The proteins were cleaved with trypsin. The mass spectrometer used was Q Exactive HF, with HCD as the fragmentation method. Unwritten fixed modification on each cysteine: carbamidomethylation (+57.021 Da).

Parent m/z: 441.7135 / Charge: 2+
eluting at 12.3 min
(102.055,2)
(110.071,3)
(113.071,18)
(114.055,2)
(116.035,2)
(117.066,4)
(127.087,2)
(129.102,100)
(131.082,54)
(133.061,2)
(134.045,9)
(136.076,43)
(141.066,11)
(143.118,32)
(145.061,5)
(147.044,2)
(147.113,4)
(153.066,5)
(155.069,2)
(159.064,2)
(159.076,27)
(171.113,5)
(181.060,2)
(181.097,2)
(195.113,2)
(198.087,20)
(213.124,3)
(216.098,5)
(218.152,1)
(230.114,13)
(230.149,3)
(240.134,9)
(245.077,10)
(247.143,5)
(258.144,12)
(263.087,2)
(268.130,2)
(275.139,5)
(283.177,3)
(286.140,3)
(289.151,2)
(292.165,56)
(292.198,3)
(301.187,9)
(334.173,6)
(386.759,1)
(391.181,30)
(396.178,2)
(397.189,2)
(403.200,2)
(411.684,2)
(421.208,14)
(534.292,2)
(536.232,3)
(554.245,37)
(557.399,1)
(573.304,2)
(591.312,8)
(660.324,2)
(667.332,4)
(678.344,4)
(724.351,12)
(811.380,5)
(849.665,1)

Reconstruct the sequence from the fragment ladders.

The precursor sits at m/z 441.7135 with charge 2+, so the neutral mass is 881.412 Da.

Beginning at water plus a proton (19.018), read the y ions from the C-terminus:
y1 134.045: +115.027 = D
y2 263.087: +129.042 = E
y3 391.181: +128.094 = K
y4 554.245: +163.064 = Y
y5 667.332: +113.087 = L/I
y6 724.351: +57.019 = G
y7 811.380: +87.029 = S
Mass difference, last y ion to MH+: 71.04 = A

b series, N-terminal residue first, counted from a proton (1.007):
b2 159.076: +158.069 = possibly A + S, or G + T
b3 216.098: +57.022 = G

The matched sequence, ASGIYKED, has a theoretical mass of 881.413 Da. Caveat: nothing in these steps tells L from I.

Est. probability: 99%
Fragment matches:
internal YK	292.165
a2	131.082
immonium Y	136.076
y4	554.245
internal GI-CO	143.118
y3	391.181
b2	159.076
b3-H2O	198.087
internal YKE	421.208
y6	724.351
internal KE	258.144
b2-H2O	141.066
y2-H2O	245.077
y1	134.045
internal KE-H2O	240.134
y7	811.380
internal GI	171.113
internal SG	145.061
b3	216.098
y5	667.332
internal SG-CO	117.066
y4-H2O	536.232
internal KE-CO	230.149
internal YKE-H2O	403.200
immonium E	102.055
internal IYKE	534.292
y1-H2O	116.035
y2	263.087
y7-H2O++	397.189